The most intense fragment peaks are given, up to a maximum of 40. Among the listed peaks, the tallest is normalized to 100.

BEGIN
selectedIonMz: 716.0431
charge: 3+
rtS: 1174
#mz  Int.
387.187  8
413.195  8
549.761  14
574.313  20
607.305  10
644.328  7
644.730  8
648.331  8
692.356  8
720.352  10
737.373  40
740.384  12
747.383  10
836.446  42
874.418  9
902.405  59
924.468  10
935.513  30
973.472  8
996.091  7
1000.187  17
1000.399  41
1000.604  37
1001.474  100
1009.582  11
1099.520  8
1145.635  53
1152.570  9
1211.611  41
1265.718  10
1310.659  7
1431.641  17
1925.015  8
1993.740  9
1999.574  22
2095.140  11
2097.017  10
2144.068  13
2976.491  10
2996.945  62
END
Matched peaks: 574.313 (y5), 737.373 (y6), 836.446 (y7), 935.513 (y8), 1145.635 (y10), 924.468 (y16 2+), 644.328 (b6), 387.187 (b7 2+), 902.405 (b8), 1001.474 (b9), 549.761 (b10 2+), 1211.611 (b11), 1310.659 (b12), 720.352 (y6-NH3), 1925.015 (b17-H2O), 874.418 (a8), 973.472 (a9)
Candidate peptides:
1. KVASEEEEVPLVVYLKENA: very high
Modifications: none
Elemental formula: C96H156N22O33
Matched intensity: 57%
Bond coverage: 10 of 18
Source protein: Synaptopodin (Synpo, Q9Z327)
Residues: 255-273
Precursor neutral mass: 2145.107 Da

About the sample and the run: Derived from Rattus norvegicus. Fast-scan cyclic voltammetry at carbon microelectrodes was used to co-detect dopamine and met-enkephalin release in rat striatal slices under electrical stimulation of varying parameters. Peptides released from slices were captured on C18 microbeads and analysed by mass spectrometry to validate the enkephalin signals. Recorded for this sample: material: striatal slice releasate; extract: C18 microbead capture. Which protease was used? None; the peptides were measured undigested. The peptides were measured on timsTOF Pro 2.